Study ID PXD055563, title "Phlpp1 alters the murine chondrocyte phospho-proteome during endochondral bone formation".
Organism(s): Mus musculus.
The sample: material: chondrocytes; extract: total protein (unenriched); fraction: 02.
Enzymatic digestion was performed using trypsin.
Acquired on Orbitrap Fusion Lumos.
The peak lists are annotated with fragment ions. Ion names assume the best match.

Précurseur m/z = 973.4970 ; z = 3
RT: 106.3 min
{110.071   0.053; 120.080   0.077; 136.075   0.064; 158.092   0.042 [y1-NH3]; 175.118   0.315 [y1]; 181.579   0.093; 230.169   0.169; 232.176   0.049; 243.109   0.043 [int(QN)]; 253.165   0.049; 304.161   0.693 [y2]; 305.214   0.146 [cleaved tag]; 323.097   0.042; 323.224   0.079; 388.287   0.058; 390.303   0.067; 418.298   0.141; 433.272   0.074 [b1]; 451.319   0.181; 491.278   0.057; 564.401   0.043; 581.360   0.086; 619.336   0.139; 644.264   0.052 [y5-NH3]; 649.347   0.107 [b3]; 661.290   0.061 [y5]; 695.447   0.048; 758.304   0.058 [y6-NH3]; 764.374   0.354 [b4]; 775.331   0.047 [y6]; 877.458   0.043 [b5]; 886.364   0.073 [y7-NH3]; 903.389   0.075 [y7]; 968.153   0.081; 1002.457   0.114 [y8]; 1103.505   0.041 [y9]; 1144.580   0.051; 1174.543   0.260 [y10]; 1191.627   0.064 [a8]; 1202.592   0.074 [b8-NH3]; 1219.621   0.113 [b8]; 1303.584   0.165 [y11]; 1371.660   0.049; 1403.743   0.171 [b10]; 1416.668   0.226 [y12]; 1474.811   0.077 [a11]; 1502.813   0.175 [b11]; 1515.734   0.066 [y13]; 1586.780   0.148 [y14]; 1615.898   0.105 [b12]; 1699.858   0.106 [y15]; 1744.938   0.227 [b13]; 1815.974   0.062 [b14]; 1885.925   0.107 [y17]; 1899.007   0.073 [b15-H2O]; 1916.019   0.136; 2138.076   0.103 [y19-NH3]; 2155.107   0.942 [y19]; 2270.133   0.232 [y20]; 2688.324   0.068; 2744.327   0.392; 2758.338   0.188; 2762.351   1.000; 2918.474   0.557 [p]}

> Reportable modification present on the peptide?
Yes, report a TMTpro tag on the N-terminus.

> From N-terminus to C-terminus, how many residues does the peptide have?
23 residues.

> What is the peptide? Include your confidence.
[+304.2071]-QTDDLRGEIAVLEATVQNNQDER [0.99]

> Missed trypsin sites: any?
missed=1; after R6.

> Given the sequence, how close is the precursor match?
The deviation from the calculated m/z of 973.4973 is -0.4 ppm.

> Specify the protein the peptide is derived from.
Early endosome antigen 1 (Eea1, Q8BL66), residues 1270 to 1292.